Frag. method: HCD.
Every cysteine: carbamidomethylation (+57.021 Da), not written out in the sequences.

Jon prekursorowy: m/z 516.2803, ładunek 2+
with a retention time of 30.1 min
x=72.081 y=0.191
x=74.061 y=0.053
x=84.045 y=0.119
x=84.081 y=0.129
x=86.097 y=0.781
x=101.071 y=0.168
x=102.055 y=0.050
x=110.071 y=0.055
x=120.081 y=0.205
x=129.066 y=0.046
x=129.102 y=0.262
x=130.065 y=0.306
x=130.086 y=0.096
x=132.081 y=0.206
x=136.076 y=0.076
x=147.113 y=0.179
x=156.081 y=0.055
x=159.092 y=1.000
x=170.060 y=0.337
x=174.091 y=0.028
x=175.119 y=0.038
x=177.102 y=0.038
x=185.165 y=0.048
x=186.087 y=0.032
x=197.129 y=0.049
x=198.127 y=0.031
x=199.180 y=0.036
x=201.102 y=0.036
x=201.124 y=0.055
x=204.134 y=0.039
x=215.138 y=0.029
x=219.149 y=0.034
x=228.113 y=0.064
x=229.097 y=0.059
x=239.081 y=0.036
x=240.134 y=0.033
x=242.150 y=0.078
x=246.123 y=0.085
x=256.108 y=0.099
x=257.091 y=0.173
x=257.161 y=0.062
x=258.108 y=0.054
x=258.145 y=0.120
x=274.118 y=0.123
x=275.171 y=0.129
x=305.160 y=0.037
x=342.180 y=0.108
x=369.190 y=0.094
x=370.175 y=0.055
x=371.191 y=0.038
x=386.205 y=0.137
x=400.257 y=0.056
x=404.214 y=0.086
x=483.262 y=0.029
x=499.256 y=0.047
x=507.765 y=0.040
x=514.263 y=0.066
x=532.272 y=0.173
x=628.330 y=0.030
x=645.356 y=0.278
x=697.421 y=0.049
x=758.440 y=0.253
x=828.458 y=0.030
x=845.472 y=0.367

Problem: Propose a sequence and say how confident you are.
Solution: WSLLQQ(deam)QK (prob. 95%)

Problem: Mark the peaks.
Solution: 84.045 = Q-NH3 immonium, 84.081 = K-NH3 immonium, 86.097 = L/I immonium, 101.071 = Q immonium, 129.102 = y1-H2O, 130.086 = y1-NH3, 147.113 = y1, 159.092 = W immonium, 201.124 = int. SL, 242.150 = int. LQ, 246.123 = a2, 256.108 = b2-H2O, 257.161 = y2-H2O, 258.108 = int. QQ(deam), 258.145 = y2-NH3, 274.118 = b2, 275.171 = y2, 369.190 = b3-H2O, 371.191 = int. LQQ(deam), 386.205 = y3-H2O, 404.214 = y3, 507.765 = parent-NH3^2, 514.263 = y4-H2O, 532.272 = y4, 628.330 = y5-NH3, 645.356 = y5, 758.440 = y6, 845.472 = y7

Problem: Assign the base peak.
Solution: m/z 159.092: W immonium, the immonium ion of tryptophan.

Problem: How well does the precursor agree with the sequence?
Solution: Expected m/z 516.2796; deviation +1.3 ppm.

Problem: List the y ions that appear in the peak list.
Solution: y1, y2, y3, y4, y5, y6 and y7.

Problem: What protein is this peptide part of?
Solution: Keratin, type II cytoskeletal 8 (KRT8, P05787), residues 123 to 130.